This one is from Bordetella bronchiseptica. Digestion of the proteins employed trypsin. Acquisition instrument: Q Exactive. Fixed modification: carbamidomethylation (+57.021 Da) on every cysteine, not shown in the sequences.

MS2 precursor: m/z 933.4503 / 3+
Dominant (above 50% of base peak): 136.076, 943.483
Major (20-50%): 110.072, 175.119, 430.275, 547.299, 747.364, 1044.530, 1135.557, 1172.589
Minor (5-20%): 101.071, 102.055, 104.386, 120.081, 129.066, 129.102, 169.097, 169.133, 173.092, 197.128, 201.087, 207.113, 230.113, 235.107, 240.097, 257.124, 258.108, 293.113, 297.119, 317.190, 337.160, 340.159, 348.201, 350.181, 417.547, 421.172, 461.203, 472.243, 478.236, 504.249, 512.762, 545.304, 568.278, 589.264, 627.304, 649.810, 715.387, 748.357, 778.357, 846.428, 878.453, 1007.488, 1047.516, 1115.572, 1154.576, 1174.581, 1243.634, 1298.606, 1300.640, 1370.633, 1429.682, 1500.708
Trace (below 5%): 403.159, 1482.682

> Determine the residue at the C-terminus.
R, arginine.

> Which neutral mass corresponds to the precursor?
2797.329 Da, i.e. (m/z − 1.00728) × 3.

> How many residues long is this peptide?
Number of residues: 27.

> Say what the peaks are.
y1 +R at 175.119, y3 +AA at 317.190, y4 +L at 430.275, y5 +D at 545.304, y7 +SD at 747.364, y8 +V at 846.428, y9 +P at 943.483, y9++ at 472.243, y10 +T at 1044.530, y11 +A at 1115.572, y12 +G at 1172.589, y13 +A at 1243.634, y14 +G at 1300.640, y15 +E at 1429.682, y16 +A at 1500.708, b3 +PIH at 348.201, b5 +AQ at 547.299, b7 +PA at 715.387, b8 +Y at 878.453, b9 +E at 1007.488, b9++ at 504.249, b10 +Q at 1135.557, b10++ at 568.278, b11 +Y at 1298.606, b11++ at 649.810, b14++ +AEG at 778.357, y12-H2O at 1154.576, int. GA at 129.066, int. PA at 169.097, int. PV-CO at 169.133, int. AT at 173.092, int. PV at 197.128, int. AE at 201.087, int. AY-CO at 207.113, int. GAT at 230.113, int. AY at 235.107, int. EQ-H2O at 240.097, int. GAGA at 257.124, int. EQ at 258.108, int. YE at 293.113, int. HAQ at 337.160, int. YEQ-H2O at 403.159, int. YEQ at 421.172, int. PAYE at 461.203, imm(Q) at 101.071, imm(E) at 102.055, imm(H) at 110.072, imm(Y) at 136.076

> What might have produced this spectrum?
PIHAQPAYEQYAEGAGATPVSDDLAAR 99%